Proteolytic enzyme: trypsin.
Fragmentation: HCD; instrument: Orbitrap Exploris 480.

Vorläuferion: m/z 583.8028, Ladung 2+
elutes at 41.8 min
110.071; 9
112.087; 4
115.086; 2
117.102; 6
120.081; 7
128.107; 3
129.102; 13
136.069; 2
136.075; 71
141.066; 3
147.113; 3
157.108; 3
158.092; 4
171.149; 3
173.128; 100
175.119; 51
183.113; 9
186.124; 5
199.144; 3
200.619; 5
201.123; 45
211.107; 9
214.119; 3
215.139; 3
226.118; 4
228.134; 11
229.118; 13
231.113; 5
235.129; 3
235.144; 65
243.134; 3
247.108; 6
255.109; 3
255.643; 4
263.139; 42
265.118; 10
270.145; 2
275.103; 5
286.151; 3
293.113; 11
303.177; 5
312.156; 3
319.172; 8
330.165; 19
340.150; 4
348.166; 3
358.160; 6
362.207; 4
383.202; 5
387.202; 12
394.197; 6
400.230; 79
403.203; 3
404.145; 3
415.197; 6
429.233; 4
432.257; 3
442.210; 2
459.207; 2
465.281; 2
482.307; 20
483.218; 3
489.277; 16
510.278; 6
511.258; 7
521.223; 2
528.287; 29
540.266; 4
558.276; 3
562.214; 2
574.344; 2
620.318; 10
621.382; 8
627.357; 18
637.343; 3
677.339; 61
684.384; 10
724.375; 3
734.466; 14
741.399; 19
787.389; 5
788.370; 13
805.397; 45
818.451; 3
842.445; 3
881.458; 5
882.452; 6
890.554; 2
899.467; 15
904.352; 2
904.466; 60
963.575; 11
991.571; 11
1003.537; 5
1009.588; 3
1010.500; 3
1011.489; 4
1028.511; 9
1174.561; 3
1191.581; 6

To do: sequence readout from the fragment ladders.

The precursor, m/z 583.8028 with charge state 2+, has neutral mass 1165.591 Da.

With water plus a proton (19.018) as the starting point, the y ladder from the C-terminus reads:
y1 175.119: +156.101 = R
y3 319.172: +144.053 = a gap (could be G + S, in either order)
y4 432.257: +113.085 = L/I
y5 489.277: +57.020 = G
y6 620.318: +131.041 = M
y7 677.339: +57.021 = G
y8 805.397: +128.058 = Q
y9 904.466: +99.069 = V
y10 1003.537: +99.071 = V
MH+ minus the last y ion: 163.06 = Y

b series (read from the N-terminus; start 1.007, a proton):
b2 263.139: +262.132 = a gap (could be V + Y, in either order)
b3 362.207: +99.068 = V

So far the sequence reads YVVQGMGL<gap 144.053>R, with masses in place of the unread parts. L = Leu or Ile.

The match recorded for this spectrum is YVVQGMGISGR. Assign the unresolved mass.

- SG: calculated 144.053, observed 144.053
The whole peptide comes to 1165.591 Da, against 1165.591 measured.

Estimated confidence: near certain, 99%
Ions assigned:
173.13 int(IS-CO)
136.08 immonium Y
235.14 a2
677.34 y7
904.47 y9
175.12 y1
201.12 int(IS)
805.40 y8
263.14 b2
330.17 y7-H2O^2
489.28 y5
788.37 y8-NH3
228.13 int(VQ)
620.32 y6
183.11 int(IS-H2O)
319.17 y3
394.20 y8-H2O^2
787.39 y8-H2O
1003.54 y10
362.21 b3
158.09 y1-NH3
112.09 immonium R-NH3
432.26 y4
171.15 int(VV-CO)
199.14 int(VV)
157.11 y1-H2O
403.20 y8^2